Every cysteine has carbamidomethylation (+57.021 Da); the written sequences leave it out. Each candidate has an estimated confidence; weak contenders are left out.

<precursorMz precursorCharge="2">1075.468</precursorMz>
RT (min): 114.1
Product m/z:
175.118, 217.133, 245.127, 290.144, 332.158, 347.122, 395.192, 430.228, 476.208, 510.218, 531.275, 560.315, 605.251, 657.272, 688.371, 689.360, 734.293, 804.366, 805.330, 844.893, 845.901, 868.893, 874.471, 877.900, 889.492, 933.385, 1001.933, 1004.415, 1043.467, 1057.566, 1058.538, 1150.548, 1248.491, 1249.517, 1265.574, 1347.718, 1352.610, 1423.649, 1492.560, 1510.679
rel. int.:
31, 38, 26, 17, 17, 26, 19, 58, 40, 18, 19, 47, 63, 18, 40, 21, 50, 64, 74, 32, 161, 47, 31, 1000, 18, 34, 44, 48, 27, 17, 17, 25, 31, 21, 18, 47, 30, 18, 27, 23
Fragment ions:
ion	m/z
y4	430.228
y5 +T	531.275
y18^2+	1001.933
b2 +FP	245.127
a2	217.133
Interpretation: FPYTTQM[+31.9898]EGPNYSATPEGK
Conf.: very low, 35%
Measured neutral mass: 2148.921 Da

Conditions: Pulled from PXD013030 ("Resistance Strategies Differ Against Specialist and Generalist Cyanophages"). Digestion protease: trypsin. Fragmentation: HCD; instrument: Q Exactive.